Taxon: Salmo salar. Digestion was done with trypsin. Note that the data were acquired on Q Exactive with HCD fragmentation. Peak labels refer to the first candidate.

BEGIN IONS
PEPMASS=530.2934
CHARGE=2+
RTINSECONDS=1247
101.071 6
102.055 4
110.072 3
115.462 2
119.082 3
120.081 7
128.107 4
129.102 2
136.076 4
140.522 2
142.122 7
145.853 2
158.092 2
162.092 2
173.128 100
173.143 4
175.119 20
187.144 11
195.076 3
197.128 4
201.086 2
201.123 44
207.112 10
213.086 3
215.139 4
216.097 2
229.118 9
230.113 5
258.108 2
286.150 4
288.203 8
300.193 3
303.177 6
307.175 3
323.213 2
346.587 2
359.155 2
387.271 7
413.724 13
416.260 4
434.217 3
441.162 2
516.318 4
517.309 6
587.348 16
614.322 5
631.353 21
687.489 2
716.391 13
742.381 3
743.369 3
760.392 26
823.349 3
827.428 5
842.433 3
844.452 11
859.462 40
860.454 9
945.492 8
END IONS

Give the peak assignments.
y1 +R (175.119) | y2 +Q (303.177) | y3 +I (416.260) | y4 +T (517.309) | y5 +N (631.353) | y6 +E (760.392) | y7 +V (859.462) | b2 +SI (201.123) | b3 +V (300.193) | y1-NH3 (158.092) | y2-NH3 (286.150) | y5-NH3 (614.322) | y5-H2O^2 (307.175) | y6-H2O (742.381) | y6-NH3 (743.369) | y7-NH3 (842.433) | a2 (173.128) | int TI-CO (187.144) | int TI-H2O (197.128) | int TI (215.139) | int NT (216.097) | int VE (229.118) | immonium Q (101.071) | immonium E (102.055)

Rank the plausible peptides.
{"SIVENTIQR": "99%"}

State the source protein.
Saxitoxin and tetrodotoxin-binding protein 1 (LOC106611802, A0A1S3SU51), residues 109 to 117.

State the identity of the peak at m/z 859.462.
The m/z 859.462 peak is y7, meaning the last 7 residues (VENTIQR), charge 1+.

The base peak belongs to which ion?
Ion a2 is the peak at m/z 173.128: the first 2 residues (SI), charge 1+, minus CO.